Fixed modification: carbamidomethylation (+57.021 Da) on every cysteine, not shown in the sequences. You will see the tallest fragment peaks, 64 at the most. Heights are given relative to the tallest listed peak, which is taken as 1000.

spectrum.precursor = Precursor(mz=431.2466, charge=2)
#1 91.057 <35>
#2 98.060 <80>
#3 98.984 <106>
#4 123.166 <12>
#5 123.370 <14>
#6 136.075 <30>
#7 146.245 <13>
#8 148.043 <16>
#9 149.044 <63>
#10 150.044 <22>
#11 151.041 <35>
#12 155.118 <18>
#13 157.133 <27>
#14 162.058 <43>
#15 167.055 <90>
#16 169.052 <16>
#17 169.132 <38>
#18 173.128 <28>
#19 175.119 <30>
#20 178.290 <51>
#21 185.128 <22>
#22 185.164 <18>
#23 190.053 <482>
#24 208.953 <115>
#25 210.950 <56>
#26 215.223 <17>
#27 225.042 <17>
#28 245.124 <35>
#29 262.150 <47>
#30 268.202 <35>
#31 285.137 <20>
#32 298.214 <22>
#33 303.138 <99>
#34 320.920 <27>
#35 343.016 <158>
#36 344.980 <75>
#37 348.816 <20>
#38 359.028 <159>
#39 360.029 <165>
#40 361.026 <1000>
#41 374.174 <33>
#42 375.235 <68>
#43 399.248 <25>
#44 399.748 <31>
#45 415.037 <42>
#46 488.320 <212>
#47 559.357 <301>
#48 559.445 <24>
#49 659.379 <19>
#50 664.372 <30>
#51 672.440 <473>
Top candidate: [Acetyl]-M[Oxidation]LALISR
Estimated confidence: firm
PTMs: acetylation on the N-terminus and oxidation on M1
Molecular formula: C37H68N10O11S
Mass error: -0.4 ppm
Backbone bonds with an ion: 6 of 6
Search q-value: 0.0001
Taxon: Mus musculus
Neutral mass: 860.479 Da
Peak annotations: 175.119 y1, 262.150 y2, 375.235 y3, 488.320 y4, 559.357 y5, 672.440 y6, 190.053 b1, 303.138 b2, 374.174 b3, 245.124 y2-NH3, 162.058 a1, 399.248 p-CH4SO++, 298.214 LAL internal

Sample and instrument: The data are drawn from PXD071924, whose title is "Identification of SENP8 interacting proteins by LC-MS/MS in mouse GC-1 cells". Sample origin: Mus musculus. The sample: strain: GC-1 spermatogonial cell line; material: cell lysate; extract: anti-Flag immunoprecipitation, in-gel digest. The peptides come from proteins digested with trypsin. Mass spectrometer used: Orbitrap Fusion Lumos. Multiply charged fragments may be listed at their singly charged m/z, since the data were charge-deconvoluted.